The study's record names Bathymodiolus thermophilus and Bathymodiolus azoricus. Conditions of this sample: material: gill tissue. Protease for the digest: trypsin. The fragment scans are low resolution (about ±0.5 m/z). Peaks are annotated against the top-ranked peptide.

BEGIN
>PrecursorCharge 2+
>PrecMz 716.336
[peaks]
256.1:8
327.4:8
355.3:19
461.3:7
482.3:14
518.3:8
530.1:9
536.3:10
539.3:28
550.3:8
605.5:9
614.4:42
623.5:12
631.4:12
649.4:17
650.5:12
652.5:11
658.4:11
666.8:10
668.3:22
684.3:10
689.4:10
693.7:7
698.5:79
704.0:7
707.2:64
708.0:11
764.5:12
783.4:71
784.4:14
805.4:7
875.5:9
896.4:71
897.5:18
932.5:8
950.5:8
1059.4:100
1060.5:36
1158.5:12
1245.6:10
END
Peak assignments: y4+ (482.3), y5+ +G (539.3), y6+ +E (668.3), y7+ +D (783.4), y8+ +I (896.4), y9+ +Y (1059.4), y10+ +V (1158.5), y11+ +S (1245.6), y11++ (623.5), y12++ +S (666.8), b5+ (536.3), b6+ +I (649.4), b7+ +D (764.5), b9+ +EG (950.5), y11-H2O++ (614.4), b3-H2O+ (256.1), b4-H2O+ (355.3), b5-H2O+ (518.3), b6-H2O+ (631.4), b8-H2O+ (875.5), b9-H2O+ (932.5), prec-H2O++ (707.2), y7+ iso1 (784.4), y8+ iso1 (897.5), y9+ iso1 (1060.5)
Shortlist:
- VSSVYIDEGSTM[+15.9949]K	almost certain
Modifications: oxidation on M12
Explained intensity: 76%
Bond coverage: 9 of 12
Precursor neutral mass: 1430.657 Da
Order not fixed by the main ion series: S10-K13